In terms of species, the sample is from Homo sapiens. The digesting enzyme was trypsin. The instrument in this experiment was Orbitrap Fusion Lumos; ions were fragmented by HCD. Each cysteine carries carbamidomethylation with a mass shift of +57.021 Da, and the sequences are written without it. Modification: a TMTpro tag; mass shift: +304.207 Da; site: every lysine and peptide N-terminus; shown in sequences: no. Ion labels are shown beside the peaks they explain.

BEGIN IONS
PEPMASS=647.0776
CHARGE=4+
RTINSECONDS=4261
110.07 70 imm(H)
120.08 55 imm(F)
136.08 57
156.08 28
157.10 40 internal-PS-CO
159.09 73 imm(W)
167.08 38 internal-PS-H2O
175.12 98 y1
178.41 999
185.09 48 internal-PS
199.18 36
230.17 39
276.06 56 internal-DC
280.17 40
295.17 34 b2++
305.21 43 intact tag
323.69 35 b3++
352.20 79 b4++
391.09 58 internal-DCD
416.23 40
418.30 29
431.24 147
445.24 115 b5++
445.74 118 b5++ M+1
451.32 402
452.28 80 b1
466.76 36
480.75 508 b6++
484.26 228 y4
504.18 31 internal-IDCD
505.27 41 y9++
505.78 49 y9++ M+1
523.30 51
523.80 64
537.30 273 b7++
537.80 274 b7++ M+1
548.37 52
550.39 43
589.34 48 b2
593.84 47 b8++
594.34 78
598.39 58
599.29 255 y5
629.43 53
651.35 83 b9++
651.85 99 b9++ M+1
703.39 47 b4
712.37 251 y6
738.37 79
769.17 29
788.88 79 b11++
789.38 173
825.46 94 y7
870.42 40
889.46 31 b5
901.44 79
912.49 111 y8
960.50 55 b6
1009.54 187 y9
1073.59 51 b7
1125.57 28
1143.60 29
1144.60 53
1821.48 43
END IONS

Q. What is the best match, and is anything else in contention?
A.
#1 FHGGWALIDCDPSLIDATHR (very high, 99%)

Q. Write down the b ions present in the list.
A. b1, b2, b3, b4, b5, b6, b7, b8, b9 and b11.

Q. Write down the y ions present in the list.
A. y1, y4, y5, y6, y7, y8 and y9.